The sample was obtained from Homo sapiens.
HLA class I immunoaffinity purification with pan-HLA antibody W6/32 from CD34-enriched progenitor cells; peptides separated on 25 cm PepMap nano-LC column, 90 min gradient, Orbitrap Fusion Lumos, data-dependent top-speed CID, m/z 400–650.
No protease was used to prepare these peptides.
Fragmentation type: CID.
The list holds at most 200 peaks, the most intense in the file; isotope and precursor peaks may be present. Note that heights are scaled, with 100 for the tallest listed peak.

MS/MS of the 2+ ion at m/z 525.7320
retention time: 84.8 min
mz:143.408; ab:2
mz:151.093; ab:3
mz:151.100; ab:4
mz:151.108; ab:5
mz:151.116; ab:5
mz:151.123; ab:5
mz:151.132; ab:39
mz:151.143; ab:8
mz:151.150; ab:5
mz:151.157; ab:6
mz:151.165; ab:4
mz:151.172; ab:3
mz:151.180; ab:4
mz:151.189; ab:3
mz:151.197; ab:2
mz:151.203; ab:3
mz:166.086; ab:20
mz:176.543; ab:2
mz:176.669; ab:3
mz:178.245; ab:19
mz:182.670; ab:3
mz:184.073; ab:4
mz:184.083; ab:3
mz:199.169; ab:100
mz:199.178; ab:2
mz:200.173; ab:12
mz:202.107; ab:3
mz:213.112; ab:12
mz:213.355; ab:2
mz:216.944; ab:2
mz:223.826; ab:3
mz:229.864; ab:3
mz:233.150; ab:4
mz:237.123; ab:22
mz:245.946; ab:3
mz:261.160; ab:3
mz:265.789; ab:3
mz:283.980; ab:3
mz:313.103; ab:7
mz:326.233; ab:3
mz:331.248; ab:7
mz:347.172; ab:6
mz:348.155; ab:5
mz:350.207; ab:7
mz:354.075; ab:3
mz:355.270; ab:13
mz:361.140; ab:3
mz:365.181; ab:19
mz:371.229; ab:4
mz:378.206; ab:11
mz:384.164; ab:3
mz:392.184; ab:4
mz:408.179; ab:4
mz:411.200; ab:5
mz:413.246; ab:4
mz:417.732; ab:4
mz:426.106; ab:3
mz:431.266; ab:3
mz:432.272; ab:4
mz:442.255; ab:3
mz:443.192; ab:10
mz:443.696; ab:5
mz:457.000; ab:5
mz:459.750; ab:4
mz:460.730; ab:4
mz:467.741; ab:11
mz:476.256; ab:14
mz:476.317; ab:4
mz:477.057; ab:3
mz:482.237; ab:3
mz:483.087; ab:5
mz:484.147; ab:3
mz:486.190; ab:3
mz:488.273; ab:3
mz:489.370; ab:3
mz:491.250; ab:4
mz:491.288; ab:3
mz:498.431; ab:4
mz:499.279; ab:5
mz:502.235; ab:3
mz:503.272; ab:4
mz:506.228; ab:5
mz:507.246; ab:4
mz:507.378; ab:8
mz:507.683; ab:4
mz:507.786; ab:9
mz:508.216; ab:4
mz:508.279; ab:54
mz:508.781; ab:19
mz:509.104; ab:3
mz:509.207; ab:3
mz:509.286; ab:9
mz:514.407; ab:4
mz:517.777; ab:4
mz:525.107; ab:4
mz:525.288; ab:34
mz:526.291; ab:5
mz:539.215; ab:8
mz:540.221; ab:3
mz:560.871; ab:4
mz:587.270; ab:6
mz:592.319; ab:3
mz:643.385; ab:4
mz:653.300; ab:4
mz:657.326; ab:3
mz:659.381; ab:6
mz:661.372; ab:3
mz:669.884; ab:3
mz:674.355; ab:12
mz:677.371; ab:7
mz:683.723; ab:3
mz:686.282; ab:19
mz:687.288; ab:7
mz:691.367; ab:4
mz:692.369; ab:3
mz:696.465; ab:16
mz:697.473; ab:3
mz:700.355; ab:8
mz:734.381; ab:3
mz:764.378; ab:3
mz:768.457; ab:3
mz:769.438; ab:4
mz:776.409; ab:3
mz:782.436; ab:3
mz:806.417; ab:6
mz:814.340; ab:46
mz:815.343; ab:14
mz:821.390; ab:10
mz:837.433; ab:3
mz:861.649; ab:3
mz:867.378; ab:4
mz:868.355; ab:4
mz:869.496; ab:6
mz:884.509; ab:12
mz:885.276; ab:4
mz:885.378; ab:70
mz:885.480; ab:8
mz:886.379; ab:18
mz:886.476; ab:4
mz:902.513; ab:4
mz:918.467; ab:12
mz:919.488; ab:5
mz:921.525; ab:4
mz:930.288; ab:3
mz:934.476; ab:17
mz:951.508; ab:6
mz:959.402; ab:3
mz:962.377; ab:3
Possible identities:
1. FFEDFQAF | fairly confident, 90%
Modifications: none
Calculated monoisotopic mass: 1049.4494 Da
Precursor error: -0.0 ppm
Intensity explained: 23%
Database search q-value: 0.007
Source protein: Neurobeachin-like protein 2 (NBEAL2, Q6ZNJ1)
Protein's organism: Homo sapiens
Precursor neutral mass: 1049.449 Da
Ion assignments: 166.086 = y1, 237.123 = y2, 347.172 = y3-18, 348.155 = y3-17, 365.181 = y3, 539.215 = b4, 540.221 = b4 iso1, 686.282 = b5, 687.288 = b5 iso1, 814.340 = b6, 815.343 = b6 iso1, 868.355 = b7-17, 885.378 = b7, 886.379 = b7 iso1